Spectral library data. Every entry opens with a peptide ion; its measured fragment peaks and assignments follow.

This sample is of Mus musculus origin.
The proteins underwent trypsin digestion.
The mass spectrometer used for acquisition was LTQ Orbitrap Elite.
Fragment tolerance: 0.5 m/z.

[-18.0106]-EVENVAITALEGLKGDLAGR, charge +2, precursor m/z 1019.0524
416.32	329	y4
453.03	84	?
454.34	162	b4
491.09	111	?
525.22	93	?
535.35	84	b5-H2O
553.40	537	b5
554.47	167	b5 M+1
579.34	83	?
588.50	214	y6
624.47	455	b6
683.67	104	?
697.17	113	?
707.56	92	y14++
716.68	217	?
737.51	229	b7
743.65	79	?
763.24	85	?
784.09	107	?
817.40	83	?
829.69	93	y8
834.01	80	?
838.09	104	?
849.65	218	y17++
875.71	118	?
884.69	88	?
886.64	407	y9
891.73	295	?
892.86	74	?
943.21	76	?
953.60	80	?
957.59	460	?
963.72	145	y19++
966.64	999	?
968.65	78	?
971.63	114	?
976.09	210	?
986.63	128	?
987.55	119	?
988.89	174	?
989.77	108	?
990.79	170	?
993.39	80	?
994.24	87	?
997.60	150	?
998.28	185	?
999.22	90	?
1000.62	311	?
1001.62	172	?
1008.10	101	?
1111.66	89	?
1128.75	123	y11
1129.70	87	y11 M+1
1134.19	75	?
1199.97	116	?
1200.92	281	?
1209.32	97	?
1281.03	117	?
1300.79	739	y13
1301.89	284	y13 M+1
1320.97	76	?
1414.19	133	?
1486.07	76	?
1623.27	113	?
Conf.: 0.90